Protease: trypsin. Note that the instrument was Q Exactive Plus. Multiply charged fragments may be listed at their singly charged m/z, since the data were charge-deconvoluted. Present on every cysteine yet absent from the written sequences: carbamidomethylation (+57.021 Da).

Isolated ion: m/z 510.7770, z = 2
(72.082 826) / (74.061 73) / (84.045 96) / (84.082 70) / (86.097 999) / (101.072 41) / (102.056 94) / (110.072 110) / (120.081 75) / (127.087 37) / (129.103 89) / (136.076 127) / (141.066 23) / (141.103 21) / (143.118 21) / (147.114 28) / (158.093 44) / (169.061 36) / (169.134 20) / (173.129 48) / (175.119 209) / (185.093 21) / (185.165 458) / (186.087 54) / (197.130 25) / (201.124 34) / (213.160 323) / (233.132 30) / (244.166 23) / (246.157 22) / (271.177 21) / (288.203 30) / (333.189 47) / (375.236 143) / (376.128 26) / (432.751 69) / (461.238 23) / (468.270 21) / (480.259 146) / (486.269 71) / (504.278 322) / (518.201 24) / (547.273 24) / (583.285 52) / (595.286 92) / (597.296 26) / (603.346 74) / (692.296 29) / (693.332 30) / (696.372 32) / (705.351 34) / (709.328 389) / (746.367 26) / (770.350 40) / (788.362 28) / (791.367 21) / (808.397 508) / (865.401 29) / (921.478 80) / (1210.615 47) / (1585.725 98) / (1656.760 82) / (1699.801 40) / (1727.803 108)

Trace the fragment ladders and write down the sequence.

Precursor at m/z 510.7770 and 2+, hence neutral mass 1019.539 Da.

Series: y; read from: C-terminus; start: water plus a proton (19.018):
y1 175.119: +156.101 = R
y2 246.157: +71.038 = A
y3 333.189: +87.032 = S
y4 480.259: +147.070 = F
y5 595.286: +115.027 = D
y6 709.328: +114.042 = N
y7 808.397: +99.069 = V
y8 921.478: +113.081 = L/I
Whole peptide (MH+) minus the last y ion: 99.07 = V

The sequence assigned to this spectrum is VLVNDFSAR, and its computed mass is 1019.540 Da. Note that the steps do not separate L from I.

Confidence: confident, 99%
Labelled peaks: 72.082 is imm(V) | 86.097 is imm(L/I) | 120.081 is imm(F) | 158.093 is y(1)-NH3 | 175.119 is y(1) | 185.165 is a(2) | 213.160 is b(2) | 246.157 is y(2) | 333.189 is y(3) | 480.259 is y(4) | 595.286 is y(5) | 692.296 is y(6)-NH3 | 709.328 is y(6) | 791.367 is y(7)-NH3 | 808.397 is y(7) | 921.478 is y(8)